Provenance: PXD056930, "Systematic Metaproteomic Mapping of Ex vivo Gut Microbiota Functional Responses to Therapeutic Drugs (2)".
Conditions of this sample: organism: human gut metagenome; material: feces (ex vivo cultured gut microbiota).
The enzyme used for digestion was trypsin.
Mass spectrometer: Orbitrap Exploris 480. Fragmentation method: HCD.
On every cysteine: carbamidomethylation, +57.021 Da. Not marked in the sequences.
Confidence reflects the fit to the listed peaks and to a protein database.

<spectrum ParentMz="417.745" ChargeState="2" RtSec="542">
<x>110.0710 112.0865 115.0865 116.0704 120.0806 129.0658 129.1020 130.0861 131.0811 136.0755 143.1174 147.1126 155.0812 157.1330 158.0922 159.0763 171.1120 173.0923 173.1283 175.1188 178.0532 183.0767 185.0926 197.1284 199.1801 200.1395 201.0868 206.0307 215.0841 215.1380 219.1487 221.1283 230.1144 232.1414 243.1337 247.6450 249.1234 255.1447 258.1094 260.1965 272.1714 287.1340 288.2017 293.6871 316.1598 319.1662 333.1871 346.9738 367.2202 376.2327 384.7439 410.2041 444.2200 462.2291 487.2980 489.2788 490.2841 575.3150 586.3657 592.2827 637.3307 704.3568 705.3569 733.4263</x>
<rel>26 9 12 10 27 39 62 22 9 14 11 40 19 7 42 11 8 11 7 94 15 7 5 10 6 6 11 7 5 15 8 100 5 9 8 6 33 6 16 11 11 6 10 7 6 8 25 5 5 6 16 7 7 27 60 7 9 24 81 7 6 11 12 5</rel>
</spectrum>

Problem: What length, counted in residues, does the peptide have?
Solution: The peptide has 7 residues.

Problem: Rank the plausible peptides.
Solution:
  TFVSKPR	0.95

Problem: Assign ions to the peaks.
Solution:
- 221.1283: a2
- 175.1188: y1
- 586.3657: y5
- 487.2980: y4
- 158.0922: y1-NH3
- 249.1234: b2
- 120.0806: immonium F
- 272.1714: y2
- 112.0865: immonium R-NH3
- 293.6871: y5++
- 255.1447: y2-NH3
- 367.2202: y6++

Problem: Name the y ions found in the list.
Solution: y1, y2, y4, y5 and y6.

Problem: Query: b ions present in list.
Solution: b2.